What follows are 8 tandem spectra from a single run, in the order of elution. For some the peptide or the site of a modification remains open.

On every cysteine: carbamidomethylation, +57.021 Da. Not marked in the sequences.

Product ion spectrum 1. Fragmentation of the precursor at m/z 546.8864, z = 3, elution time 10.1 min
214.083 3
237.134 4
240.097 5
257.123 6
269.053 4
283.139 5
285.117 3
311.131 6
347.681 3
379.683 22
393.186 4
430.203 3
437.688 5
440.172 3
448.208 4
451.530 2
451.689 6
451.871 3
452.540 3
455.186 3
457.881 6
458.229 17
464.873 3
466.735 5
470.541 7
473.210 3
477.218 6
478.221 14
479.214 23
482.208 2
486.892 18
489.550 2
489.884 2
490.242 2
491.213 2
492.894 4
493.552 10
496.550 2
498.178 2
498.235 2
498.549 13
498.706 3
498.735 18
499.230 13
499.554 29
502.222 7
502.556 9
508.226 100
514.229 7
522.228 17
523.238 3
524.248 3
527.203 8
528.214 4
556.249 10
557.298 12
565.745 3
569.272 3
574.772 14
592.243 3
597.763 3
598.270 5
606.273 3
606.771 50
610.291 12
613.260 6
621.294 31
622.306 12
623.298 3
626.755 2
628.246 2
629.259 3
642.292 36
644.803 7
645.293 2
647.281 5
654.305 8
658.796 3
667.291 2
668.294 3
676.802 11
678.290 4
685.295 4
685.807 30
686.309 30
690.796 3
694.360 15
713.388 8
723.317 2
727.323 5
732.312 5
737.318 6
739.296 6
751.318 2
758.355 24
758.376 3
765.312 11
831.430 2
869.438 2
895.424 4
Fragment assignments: 393.186: y3, 522.228: y4, 621.294: y5, 758.355: y6, 379.683: y6(2+), 895.424: y7, 448.208: y7(2+), 498.735: y8(2+), 556.249: y9(2+), 606.771: y10(2+), 642.292: y11(2+), 685.807: y12(2+), 269.053: b2, 557.298: y5-CH4SO, 694.360: y6-CH4SO, 347.681: y6-CH4SO(2+), 466.735: y8-CH4SO(2+), 524.248: y9-CH4SO(2+), 574.772: y10-CH4SO(2+), 597.763: y10-H2O(2+), 598.270: y10-NH3(2+), 610.291: y11-CH4SO(2+), 676.802: y12-H2O(2+), 727.323: y13-H3PO4(2+), 514.229: precursor-H3PO4(3+), 455.186: int(TDTH), 686.309: y12(2+) isotope
Ranked matches:
#1 ST[Phospho]SATDTHHVEM[Oxidation]AR (0.40)
#2 S[Phospho]TSATDTHHVEM[Oxidation]AR (0.35)
#3 STS[Phospho]ATDTHHVEM[Oxidation]AR (0.25)
Precursor neutral mass: 1637.637 Da

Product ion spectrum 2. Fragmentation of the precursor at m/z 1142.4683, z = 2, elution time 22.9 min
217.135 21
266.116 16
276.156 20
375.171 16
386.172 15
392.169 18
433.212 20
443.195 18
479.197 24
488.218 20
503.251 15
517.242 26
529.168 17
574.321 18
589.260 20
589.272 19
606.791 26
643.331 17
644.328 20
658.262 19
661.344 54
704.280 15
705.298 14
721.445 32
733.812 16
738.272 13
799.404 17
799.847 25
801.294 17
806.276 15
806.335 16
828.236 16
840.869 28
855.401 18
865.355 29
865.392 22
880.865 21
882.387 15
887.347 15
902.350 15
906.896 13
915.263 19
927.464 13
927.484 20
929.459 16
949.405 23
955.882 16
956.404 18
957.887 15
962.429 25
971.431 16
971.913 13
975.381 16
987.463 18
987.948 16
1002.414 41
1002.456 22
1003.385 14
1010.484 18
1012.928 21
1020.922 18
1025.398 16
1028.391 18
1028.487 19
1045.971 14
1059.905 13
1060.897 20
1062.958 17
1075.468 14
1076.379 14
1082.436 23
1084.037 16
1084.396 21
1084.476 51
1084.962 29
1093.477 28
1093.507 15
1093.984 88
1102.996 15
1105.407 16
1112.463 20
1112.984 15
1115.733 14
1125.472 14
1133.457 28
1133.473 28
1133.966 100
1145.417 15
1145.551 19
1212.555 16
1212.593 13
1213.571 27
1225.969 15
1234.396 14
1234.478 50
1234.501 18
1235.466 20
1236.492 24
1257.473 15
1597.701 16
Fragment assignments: 276.156: y2, 574.321: y5, 661.344: y6, 927.464: y8, 1028.487: y9, 1212.593: y11, 606.791: y11(2+), 733.812: y13(2+), 955.882: y17(2+), 488.218: b4, 589.260: b5, 704.280: b6, 643.331: y6-H2O, 644.328: y6-NH3, 1010.484: y9-H2O, 1597.701: y15-H3PO4, 906.896: y17-H3PO4(2+), 971.431: y18-H3PO4(2+), 801.294: b7-NH3, 887.347: b8-H2O, 1060.897: b19-NH3(2+), 217.135: a2, 1093.477: precursor-H3PO4(2+), 1133.473: precursor-H2O(2+), 1133.966: precursor-NH3(2+)
Ranked matches:
#1 MLENTDNSS[Phospho]PSTEHSQGLEK (0.80)
#2 MLENTDNS[Phospho]SPSTEHSQGLEK (0.15)
Precursor neutral mass: 2282.922 Da

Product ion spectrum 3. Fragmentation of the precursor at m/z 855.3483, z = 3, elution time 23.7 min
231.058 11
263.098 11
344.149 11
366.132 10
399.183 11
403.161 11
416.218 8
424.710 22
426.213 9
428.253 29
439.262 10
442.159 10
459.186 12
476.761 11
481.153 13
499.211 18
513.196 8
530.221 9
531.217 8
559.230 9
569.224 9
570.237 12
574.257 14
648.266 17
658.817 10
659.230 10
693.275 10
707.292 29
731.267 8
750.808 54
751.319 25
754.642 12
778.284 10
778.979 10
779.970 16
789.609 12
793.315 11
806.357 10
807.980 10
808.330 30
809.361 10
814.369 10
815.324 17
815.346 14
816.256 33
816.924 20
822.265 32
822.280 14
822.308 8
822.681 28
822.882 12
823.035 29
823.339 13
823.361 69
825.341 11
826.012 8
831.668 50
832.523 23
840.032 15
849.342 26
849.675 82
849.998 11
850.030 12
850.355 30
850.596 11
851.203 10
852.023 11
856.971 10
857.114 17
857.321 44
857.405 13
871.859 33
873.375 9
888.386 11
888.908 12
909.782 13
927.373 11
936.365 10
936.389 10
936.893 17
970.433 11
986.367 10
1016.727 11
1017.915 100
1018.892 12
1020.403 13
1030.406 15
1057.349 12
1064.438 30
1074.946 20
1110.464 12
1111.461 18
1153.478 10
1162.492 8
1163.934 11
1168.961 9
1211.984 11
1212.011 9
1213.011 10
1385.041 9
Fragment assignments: 428.253: y4, 424.710: y7(2+), 707.292: y12(2+), 750.808: y13(2+), 871.859: y15(2+), 936.389: y16(2+), 1017.915: y17(2+), 1110.464: y19(2+), 778.979: y20(3+), 831.668: y22(3+), 530.221: b6, 693.275: b7, 936.365: b9, 1064.438: b10, 499.211: y8-H2O(2+), 822.882: y15-H3PO4(2+), 927.373: y16-H2O(2+), 1162.492: y21-H3PO4(2+), 513.196: b6-NH3, 822.681: precursor-H3PO4(3+), 849.342: precursor-H2O(3+), 849.675: precursor-NH3(3+), 399.183: int(PEAT), 936.893: y16(2+) isotope
Ranked matches:
#1 AASDGQYENQSPEATS[Phospho]PRS[Phospho]PGVR (0.80)
#2 AASDGQYENQSPEAT[Phospho]SPRS[Phospho]PGVR (0.05)
Precursor neutral mass: 2563.023 Da

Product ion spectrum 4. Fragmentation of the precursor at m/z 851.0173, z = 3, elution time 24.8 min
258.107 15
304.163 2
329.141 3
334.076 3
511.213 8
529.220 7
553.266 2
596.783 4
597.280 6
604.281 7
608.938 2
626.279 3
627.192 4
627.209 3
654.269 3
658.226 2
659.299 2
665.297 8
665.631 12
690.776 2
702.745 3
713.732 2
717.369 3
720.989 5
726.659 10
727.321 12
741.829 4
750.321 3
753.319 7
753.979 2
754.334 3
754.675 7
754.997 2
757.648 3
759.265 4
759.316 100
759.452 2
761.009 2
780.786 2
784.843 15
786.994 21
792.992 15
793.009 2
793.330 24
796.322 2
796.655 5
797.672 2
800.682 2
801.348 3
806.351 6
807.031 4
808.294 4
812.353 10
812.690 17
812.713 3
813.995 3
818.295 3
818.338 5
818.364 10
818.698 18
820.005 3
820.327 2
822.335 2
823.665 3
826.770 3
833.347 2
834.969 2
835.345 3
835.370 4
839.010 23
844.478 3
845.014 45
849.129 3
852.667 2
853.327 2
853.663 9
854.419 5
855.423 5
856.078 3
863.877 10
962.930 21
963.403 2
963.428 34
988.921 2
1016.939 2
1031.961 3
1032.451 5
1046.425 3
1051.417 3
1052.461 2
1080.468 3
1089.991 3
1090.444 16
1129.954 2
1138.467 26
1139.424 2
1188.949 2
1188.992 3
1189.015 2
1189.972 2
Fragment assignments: 304.163: y2, 604.281: y5, 717.369: y6, 854.419: y7, 553.266: y10(2+), 596.783: y11(2+), 784.843: y15(2+), 835.370: y16(2+), 863.877: y17(2+), 962.930: y19(2+), 1046.425: y20(2+), 1138.467: y22(2+), 759.316: y22(3+), 792.992: y23(3+), 627.209: b6, 1129.954: y22-NH3(2+), 258.107: b3-H2O, 529.220: b6-H3PO4, 626.279: b7-H3PO4, 727.321: b8-H3PO4, 1139.424: b12-H2O, 818.364: precursor-H3PO4(3+), 845.014: precursor-H2O(3+), 597.280: y11(2+) isotope, 793.330: y23(3+) isotope, 818.698: precursor-H3PO4(3+) isotope, 963.428: y19(2+) isotope
Ranked matches:
#1 SSTPSS[Phospho]PTGTSSSDSGGHHIGWGER (0.95)
Modified residues: phosphorylation on S6
Elemental formula: C100H152N33O44P
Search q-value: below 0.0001
Precursor neutral mass: 2550.030 Da
Residues whose order the peaks leave open: P4-S5, P7-T8, S11-D14, G16-H18, G21-G23, E24-R25

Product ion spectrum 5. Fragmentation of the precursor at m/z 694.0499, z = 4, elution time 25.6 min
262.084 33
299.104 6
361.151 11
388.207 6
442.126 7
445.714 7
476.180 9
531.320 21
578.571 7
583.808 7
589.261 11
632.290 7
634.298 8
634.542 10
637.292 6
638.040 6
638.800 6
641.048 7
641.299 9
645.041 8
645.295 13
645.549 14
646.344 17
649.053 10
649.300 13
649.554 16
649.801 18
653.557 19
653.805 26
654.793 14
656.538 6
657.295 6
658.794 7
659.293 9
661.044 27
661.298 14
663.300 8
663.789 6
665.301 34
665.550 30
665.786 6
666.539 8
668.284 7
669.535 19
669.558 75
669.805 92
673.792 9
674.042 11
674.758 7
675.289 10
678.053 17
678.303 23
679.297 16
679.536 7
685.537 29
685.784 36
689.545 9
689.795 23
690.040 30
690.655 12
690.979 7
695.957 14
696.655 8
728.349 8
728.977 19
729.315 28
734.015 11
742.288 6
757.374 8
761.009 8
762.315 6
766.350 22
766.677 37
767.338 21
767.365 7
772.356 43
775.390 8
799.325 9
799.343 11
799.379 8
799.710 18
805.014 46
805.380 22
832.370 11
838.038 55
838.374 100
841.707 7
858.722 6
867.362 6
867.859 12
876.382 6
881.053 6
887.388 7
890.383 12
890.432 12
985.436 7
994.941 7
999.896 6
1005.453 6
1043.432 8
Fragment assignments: 531.320: y4, 646.344: y5, 775.390: y6, 388.207: y6(2+), 890.432: y7, 445.714: y7(2+), 1005.453: y8, 742.288: y12(2+), 867.362: y14(2+), 578.571: y14(3+), 1043.432: y17(2+), 695.957: y17(3+), 728.977: y18(3+), 766.677: y19(3+), 805.014: y20(3+), 838.038: y21(3+), 262.084: b2, 361.151: b3, 476.180: b4, 589.261: b5, 999.896: b17(2+), 876.382: b22(3+), 757.374: y6-H2O, 637.292: b11-NH3(2+), 832.370: b14-H2O(2+), 669.558: precursor-H3PO4(4+), 678.053: precursor-CH4SO(4+), 689.545: precursor-H2O(4+), 689.795: precursor-NH3(4+), 669.805: precursor-H3PO4(4+) isotope, 678.303: precursor-CH4SO(4+) isotope, 690.040: precursor-NH3(4+) isotope, 729.315: y18(3+) isotope, 838.374: y21(3+) isotope, 867.859: y14(2+) isotope
Ranked matches:
#1 NM[Oxidation]VDLVNTHHLHS[Phospho]SSDDEDDRLK (0.35)
#2 NM[Oxidation]VDLVNTHHLHSSS[Phospho]DDEDDRLK (0.30)
#3 NM[Oxidation]VDLVNTHHLHSS[Phospho]SDDEDDRLK (0.30)
Precursor neutral mass: 2772.170 Da

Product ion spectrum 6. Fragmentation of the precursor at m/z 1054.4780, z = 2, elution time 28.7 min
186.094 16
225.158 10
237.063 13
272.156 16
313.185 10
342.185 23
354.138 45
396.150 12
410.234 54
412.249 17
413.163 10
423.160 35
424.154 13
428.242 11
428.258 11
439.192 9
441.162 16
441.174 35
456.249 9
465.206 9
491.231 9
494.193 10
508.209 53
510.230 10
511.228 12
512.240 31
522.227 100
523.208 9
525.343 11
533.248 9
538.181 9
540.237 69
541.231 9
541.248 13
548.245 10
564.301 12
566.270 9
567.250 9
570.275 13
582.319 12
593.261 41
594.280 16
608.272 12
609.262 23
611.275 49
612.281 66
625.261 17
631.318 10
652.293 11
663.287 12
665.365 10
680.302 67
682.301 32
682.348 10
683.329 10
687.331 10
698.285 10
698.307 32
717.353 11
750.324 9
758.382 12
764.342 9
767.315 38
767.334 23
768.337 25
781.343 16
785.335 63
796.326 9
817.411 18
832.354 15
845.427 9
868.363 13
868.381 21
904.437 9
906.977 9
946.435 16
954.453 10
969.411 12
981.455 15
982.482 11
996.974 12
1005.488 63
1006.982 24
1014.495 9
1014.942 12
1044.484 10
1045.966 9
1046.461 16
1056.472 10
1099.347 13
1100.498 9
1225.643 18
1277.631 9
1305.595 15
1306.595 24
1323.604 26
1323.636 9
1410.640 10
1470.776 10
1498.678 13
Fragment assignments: 508.209: y4, 609.262: y5, 680.302: y6, 781.343: y7, 868.381: y8, 981.455: y9, 570.275: y11(2+), 1323.604: y13, 1410.640: y14, 946.435: y19(2+), 354.138: b3, 441.174: b4, 540.237: b5, 611.275: b6, 698.307: b7, 785.335: b8, 969.411: b10, 1056.472: b11, 313.185: y3-H3PO4, 410.234: y4-H3PO4, 582.319: y6-H3PO4, 1225.643: y13-H3PO4, 1305.595: y13-H2O, 1306.595: y13-NH3, 423.160: b4-H2O, 522.227: b5-H2O, 593.261: b6-H2O, 767.334: b8-H2O, 512.240: a5, 1005.488: precursor-H3PO4(2+), 1045.966: precursor-NH3(2+), 272.156: int(SAI), 439.192: int(DHSV), 1046.461: precursor-NH3(2+) isotope
Ranked matches:
#1 TDHSVASSPSSAISTATPS[Phospho]PK (0.98)
Modified residues: phosphorylation on S19
Elemental formula: C84H139N24O37P
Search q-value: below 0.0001
Precursor neutral mass: 2106.941 Da
Residues whose order the peaks leave open: T1-D2, P9-S10, P18-K21

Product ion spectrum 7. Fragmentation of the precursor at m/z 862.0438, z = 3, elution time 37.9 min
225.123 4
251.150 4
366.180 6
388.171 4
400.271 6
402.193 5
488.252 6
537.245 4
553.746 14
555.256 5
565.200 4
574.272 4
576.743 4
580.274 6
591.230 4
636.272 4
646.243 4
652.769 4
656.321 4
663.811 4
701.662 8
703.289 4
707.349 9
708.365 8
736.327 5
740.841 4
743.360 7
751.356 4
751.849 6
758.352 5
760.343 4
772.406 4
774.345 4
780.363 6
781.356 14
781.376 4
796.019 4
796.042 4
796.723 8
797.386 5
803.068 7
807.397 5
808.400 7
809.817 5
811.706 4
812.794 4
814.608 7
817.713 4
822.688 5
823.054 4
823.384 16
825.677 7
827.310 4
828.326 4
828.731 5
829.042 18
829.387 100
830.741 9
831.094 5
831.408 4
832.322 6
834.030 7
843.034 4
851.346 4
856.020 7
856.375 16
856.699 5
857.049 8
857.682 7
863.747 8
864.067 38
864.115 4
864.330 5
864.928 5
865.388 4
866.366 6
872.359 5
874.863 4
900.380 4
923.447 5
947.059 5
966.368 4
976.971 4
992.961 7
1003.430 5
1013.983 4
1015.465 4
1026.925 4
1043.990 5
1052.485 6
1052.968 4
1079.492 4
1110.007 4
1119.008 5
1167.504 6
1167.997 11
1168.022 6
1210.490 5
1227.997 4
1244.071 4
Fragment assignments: 488.252: y4, 703.289: y11(2+), 1110.007: y18(2+), 1167.504: y19(2+), 251.150: b2, 366.180: b3, 580.274: b5, 808.400: b7, 829.387: precursor-H3PO4(3+), 856.375: precursor-NH3(3+), 1167.997: y19(2+) isotope
Ranked matches:
#1 HLDVDLDRQSLS[Phospho]S[Phospho]IDKNPSER (0.40)
#2 HLDVDLDRQS[Phospho]LS[Phospho]SIDKNPSER (0.30)
#3 HLDVDLDRQS[Phospho]LSS[Phospho]IDKNPSER (0.15)
Precursor neutral mass: 2583.110 Da

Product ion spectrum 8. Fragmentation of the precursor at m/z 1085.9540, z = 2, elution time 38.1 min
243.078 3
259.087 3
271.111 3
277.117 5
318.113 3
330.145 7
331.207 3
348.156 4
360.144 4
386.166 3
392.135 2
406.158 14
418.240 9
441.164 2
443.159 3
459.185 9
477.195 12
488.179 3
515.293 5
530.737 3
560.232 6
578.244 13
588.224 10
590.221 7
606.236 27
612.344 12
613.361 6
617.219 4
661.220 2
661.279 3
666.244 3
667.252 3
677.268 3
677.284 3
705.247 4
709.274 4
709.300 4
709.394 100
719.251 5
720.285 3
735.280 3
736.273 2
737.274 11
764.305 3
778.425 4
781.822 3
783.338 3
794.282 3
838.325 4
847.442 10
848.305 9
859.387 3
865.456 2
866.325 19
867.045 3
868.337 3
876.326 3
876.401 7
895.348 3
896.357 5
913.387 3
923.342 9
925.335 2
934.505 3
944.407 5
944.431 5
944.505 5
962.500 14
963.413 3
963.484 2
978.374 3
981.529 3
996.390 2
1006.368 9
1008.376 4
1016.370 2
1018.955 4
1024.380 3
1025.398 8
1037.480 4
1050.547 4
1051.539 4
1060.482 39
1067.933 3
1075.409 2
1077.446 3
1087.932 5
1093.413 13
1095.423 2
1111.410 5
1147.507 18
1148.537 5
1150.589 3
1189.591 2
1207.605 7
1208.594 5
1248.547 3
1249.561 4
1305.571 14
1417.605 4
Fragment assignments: 331.207: y3, 418.240: y4, 515.293: y5, 612.344: y6, 709.394: y7, 876.401: y8, 963.413: y9, 1060.482: y10, 530.737: y10(2+), 1147.507: y11, 1248.547: y12, 1305.571: y13, 783.338: y15(2+), 348.156: b3, 477.195: b4, 606.236: b5, 737.274: b6, 866.325: b7, 923.342: b8, 1024.380: b9, 1111.410: b10, 778.425: y8-H3PO4, 859.387: y8-NH3, 865.456: y9-H3PO4, 962.500: y10-H3PO4, 1150.589: y12-H3PO4, 1207.605: y13-H3PO4, 1417.605: y14-NH3, 709.300: y14-NH3(2+), 330.145: b3-H2O, 459.185: b4-H2O, 588.224: b5-H2O, 848.305: b7-H2O, 1006.368: b9-H2O, 1093.413: b10-H2O, 578.244: a5, 838.325: a7, 895.348: a8, 996.390: a9, 1077.446: precursor-NH3(2+), 277.117: int(FE), 318.113: int(MEG), 406.158: int(FEE)
Ranked matches:
#1 EAFEEMEGTSPSS[Phospho]PPPSGVR (0.95)
Modified residues: phosphorylation on S13
Elemental formula: C88H136N23O37PS
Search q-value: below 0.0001
Precursor neutral mass: 2169.893 Da
Residues whose order the peaks leave open: E1-F3, G18-R20

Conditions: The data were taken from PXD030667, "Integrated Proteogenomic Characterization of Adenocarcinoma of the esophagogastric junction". The sample is from Homo sapiens. Protein digestion was performed with trypsin. Instrument: autoflex.